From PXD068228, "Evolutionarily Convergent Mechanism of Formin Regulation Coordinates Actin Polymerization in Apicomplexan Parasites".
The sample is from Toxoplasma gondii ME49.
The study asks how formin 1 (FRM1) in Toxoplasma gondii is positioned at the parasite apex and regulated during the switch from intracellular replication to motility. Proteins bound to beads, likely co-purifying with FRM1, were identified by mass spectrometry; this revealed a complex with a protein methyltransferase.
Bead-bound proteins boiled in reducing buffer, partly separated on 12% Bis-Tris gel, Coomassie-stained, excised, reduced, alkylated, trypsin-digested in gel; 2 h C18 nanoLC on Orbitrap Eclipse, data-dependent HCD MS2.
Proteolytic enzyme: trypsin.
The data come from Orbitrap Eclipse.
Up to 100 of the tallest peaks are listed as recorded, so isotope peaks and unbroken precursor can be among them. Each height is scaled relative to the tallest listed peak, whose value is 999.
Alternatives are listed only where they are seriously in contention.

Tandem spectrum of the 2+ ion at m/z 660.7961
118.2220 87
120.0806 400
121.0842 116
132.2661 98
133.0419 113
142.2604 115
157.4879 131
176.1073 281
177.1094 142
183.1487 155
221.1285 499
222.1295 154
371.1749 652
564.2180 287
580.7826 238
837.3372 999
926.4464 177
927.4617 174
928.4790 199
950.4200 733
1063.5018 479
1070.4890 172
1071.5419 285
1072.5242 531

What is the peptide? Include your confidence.
C(cam)PIIC(cam)IC(cam)NDR
Conf.: 0.99

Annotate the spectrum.
m/z 564.2180: y4
m/z 837.3372: y6
m/z 950.4200: y7
m/z 1063.5018: y8
m/z 580.7826: y9++
m/z 371.1749: b3
m/z 133.0419: a1

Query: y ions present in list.
y4, y6, y7, y8 and y9.